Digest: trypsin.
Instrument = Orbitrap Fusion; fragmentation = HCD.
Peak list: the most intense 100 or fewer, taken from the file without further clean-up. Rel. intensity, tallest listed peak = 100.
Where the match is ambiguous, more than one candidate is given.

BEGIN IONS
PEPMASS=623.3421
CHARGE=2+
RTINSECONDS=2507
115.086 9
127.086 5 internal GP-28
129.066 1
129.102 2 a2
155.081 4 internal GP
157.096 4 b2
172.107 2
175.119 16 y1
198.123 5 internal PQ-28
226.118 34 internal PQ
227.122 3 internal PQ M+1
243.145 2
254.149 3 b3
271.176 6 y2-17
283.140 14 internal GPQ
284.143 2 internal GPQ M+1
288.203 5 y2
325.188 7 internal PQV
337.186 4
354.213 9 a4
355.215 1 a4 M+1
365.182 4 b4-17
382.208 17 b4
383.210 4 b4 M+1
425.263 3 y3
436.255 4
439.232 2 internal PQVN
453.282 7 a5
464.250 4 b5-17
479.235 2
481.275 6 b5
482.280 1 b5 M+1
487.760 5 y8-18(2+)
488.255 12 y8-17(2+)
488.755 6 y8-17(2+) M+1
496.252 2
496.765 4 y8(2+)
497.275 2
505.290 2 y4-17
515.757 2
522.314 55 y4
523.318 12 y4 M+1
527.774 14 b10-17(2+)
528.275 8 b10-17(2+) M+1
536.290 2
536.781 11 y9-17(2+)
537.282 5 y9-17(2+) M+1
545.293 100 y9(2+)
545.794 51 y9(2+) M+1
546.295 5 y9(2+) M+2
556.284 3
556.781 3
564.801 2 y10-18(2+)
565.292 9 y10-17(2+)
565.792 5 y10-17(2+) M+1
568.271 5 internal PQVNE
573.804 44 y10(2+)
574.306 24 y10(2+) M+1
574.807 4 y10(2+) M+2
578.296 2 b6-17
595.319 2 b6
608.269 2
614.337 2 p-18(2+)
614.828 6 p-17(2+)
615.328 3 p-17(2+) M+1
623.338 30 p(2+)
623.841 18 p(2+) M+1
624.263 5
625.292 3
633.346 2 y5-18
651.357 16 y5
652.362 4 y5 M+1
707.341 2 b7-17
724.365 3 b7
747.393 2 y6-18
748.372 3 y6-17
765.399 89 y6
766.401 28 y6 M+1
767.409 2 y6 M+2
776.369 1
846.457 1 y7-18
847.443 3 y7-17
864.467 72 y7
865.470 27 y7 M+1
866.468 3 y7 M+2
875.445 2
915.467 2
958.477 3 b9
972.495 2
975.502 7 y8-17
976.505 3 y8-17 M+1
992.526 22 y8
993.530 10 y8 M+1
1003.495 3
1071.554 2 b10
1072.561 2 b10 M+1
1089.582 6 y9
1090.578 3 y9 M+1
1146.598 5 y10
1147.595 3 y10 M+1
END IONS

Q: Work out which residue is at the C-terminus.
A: R, arginine.

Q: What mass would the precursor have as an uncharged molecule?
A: 1244.670 Da, from (m/z − 1.00728) × 2.

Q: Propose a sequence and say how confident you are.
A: VGPQVNEPHIR
Confidence in the match: 90%

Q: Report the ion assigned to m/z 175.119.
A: What appears at m/z 175.119 is y1, namely the last residue (R), charge 1+.

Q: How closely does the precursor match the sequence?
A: Against the calculated m/z of 623.3386, the error is +5.7 ppm.

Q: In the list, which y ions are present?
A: y1, y2, y3, y4, y5, y6, y7, y8, y9 and y10.